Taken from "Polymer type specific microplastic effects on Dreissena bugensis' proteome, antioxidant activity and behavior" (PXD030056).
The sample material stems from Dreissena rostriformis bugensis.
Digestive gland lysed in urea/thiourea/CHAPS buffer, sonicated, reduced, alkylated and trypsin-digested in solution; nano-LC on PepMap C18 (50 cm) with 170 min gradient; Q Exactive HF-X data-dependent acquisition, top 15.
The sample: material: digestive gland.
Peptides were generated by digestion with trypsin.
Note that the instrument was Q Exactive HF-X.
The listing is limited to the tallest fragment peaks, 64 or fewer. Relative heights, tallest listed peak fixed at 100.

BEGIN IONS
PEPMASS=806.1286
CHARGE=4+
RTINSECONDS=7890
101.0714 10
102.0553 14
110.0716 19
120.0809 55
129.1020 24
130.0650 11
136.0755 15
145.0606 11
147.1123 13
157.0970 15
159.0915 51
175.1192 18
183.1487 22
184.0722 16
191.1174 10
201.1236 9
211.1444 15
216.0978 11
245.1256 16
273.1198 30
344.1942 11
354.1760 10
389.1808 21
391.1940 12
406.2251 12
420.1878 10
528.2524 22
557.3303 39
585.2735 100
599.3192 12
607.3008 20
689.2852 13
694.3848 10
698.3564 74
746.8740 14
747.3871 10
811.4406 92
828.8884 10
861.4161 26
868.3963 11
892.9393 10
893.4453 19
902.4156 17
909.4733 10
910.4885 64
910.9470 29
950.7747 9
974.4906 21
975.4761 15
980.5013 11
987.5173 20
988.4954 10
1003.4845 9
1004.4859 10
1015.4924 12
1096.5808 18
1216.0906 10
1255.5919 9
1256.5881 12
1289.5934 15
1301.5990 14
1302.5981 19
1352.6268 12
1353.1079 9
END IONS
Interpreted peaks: y1 +R (175.1192); y3 +SE (391.1940); y4 +H (528.2524); y5 +G (585.2735); y6 +L (698.3564); y7 +I (811.4406); y7 2+ (406.2251); y9 +WV (1096.5808); y14 2+ (828.8884); y15 2+ +K (892.9393); y23 2+ (1301.5990); y25 3+ +FT (950.7747); b2 +VG (157.0970); b5-H2O (354.1760); a2 (129.1020); internal GS (145.0606); internal SGA (216.0978); internal NSA (273.1198); immonium E (102.0553); immonium H (110.0716); immonium F (120.0809); immonium W (159.0915); y15 2+ iso1 (893.4453)
Interpretation: VGSGAFTGDNSAEMIKDVGC[+57.0215]EWVILGHSER [probable]
Molecular formula: C137H213N39O47S2
Precursor error: -2.0 ppm
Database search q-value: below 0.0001
Source protein: Triosephosphate isomerase (DPMN_130330, A0A9D4H4Y6)
Precursor neutral mass: 3220.485 Da
Order not fixed by the main ion series: V1-G2, S3-A5, F6-T7, G8-I15, D17-E21, W22-V23, S28-E29